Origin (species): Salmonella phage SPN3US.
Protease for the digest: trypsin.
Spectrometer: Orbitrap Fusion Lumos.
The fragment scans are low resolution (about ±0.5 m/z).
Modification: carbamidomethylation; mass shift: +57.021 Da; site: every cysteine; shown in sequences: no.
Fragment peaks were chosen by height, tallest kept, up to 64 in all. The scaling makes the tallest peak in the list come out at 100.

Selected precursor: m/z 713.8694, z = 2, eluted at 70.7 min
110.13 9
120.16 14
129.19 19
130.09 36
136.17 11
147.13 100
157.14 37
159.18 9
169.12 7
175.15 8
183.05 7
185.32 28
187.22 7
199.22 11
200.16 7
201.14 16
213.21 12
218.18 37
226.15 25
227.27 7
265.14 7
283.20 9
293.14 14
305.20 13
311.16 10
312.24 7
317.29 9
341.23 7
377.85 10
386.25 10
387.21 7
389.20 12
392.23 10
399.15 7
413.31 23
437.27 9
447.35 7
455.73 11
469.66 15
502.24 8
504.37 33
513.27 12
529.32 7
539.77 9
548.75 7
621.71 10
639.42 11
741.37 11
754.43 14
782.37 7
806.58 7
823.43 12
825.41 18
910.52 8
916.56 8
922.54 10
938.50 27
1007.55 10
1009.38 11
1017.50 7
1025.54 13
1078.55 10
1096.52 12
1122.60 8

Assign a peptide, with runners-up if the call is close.
1. ALPQYLHDALSAQ (very strong)

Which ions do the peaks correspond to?
immonium H 110.13
y1-H2O 129.19
y1-NH3 130.09
immonium Y 136.17
y1 147.13
a2 157.14
b2 185.32
y2-NH3 201.14
y2 218.18
y3 305.20
b4-H2O 392.23
y7 741.37
b7-NH3 806.58
b7 823.43
a8 910.52
b8 938.50
y9 1017.50
b10 1122.60

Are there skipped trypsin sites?
There are none.

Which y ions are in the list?
y1, y2, y3, y7 and y9.

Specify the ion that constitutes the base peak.
You are looking at y1 at m/z 147.13, which corresponds to the last residue (Q), charge 1+.

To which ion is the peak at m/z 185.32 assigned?
Identity of m/z 185.32: b2 - the first 2 residues (AL), charge 1+.